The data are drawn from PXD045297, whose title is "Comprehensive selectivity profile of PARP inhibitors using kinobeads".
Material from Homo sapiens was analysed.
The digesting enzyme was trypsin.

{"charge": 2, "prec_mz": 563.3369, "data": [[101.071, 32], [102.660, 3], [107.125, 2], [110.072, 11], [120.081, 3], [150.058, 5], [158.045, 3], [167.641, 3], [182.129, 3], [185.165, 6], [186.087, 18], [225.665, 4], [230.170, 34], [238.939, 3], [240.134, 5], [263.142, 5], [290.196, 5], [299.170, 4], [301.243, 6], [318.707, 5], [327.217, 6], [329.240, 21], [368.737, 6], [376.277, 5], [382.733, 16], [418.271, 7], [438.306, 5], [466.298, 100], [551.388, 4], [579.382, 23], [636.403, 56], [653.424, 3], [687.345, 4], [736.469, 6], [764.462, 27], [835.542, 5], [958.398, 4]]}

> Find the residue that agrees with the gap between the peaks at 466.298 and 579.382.
Subtraction gives 113.084, which matches the residue mass of leucine or isoleucine (L/I) (113.084).

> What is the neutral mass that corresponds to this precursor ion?
Take the m/z, subtract 1.00728, multiply what remains by 2, and you get 1124.659 Da.

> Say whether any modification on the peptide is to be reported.
Yep: a TMT 6/10/11-plex tag on the N-terminus.

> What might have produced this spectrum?
[+229.1629]-VHIGQVIM
Confidence in the match: firm

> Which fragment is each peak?
150.06 y1; 263.14 y2; 329.24 b1; 466.30 b2; 579.38 b3; 636.40 b4; 318.71 b4^2; 764.46 b5; 382.73 b5^2; 301.24 a1; 438.31 a2; 551.39 a3; 736.47 a5; 186.09 int. GQ; 299.17 int. IGQ; 101.07 immonium Q; 110.07 immonium H; 230.17 tag ion

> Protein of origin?
Ribosomal protein uL16-like (RPL10L, Q96L21), residues 129 to 136 (shared; other genes: 1).